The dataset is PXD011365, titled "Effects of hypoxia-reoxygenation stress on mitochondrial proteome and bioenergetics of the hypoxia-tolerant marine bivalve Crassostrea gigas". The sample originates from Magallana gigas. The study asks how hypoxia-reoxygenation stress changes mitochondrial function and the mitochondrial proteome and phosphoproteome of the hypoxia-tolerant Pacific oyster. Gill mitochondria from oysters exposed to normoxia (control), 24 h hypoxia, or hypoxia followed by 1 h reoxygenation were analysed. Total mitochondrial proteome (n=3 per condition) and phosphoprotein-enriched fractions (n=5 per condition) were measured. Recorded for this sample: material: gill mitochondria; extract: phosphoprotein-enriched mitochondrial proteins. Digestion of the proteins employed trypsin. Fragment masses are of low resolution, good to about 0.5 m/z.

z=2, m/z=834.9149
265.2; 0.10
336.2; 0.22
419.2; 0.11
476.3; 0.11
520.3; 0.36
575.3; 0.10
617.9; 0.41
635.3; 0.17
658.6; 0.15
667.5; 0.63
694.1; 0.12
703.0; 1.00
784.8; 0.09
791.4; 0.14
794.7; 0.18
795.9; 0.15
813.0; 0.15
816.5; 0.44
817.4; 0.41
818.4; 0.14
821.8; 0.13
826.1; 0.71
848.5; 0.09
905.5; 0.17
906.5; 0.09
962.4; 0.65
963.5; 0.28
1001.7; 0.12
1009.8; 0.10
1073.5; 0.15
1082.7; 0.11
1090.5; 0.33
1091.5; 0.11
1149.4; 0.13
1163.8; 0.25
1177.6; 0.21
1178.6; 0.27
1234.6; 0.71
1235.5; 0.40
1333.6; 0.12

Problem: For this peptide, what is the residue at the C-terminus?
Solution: Lysine (K)

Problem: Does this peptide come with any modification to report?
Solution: The answer is no.

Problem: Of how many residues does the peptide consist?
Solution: Peptide length = 18 residues.

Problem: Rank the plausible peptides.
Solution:
#1 TYAVGSQGGGGVDTSGKK (prob. 0.99)

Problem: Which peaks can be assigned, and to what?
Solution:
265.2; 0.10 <b2>
336.2; 0.22 <b3>
419.2; 0.11 <y4>
476.3; 0.11 <?>
520.3; 0.36 <y5>
575.3; 0.10 <?>
617.9; 0.41 <y14++>
635.3; 0.17 <y6>
658.6; 0.15 <?>
667.5; 0.63 <y15++>
694.1; 0.12 <?>
703.0; 1.00 <y16++>
784.8; 0.09 <?>
791.4; 0.14 <y8>
794.7; 0.18 <?>
795.9; 0.15 <?>
813.0; 0.15 <?>
816.5; 0.44 <?>
817.4; 0.41 <?>
818.4; 0.14 <?>
821.8; 0.13 <?>
826.1; 0.71 <prec-H2O++>
848.5; 0.09 <y9>
905.5; 0.17 <y10>
906.5; 0.09 <y10 isotope>
962.4; 0.65 <y11>
963.5; 0.28 <y11 isotope>
1001.7; 0.12 <?>
1009.8; 0.10 <?>
1073.5; 0.15 <y12-NH3>
1082.7; 0.11 <?>
1090.5; 0.33 <y12>
1091.5; 0.11 <y12 isotope>
1149.4; 0.13 <b13>
1163.8; 0.25 <?>
1177.6; 0.21 <y13>
1178.6; 0.27 <?>
1234.6; 0.71 <y14>
1235.5; 0.40 <y14 isotope>
1333.6; 0.12 <y15>

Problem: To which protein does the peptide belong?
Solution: Class II aldolase/adducin N-terminal domain-containing protein (A0A8W8IMS4), residues 327 to 344 (other genes whose proteins hold it: 1).

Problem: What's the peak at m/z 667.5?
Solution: The ion y15++ gives the peak at m/z 667.5; it corresponds to the last 15 residues (VGSQGGGGVDTSGKK), charge 2+.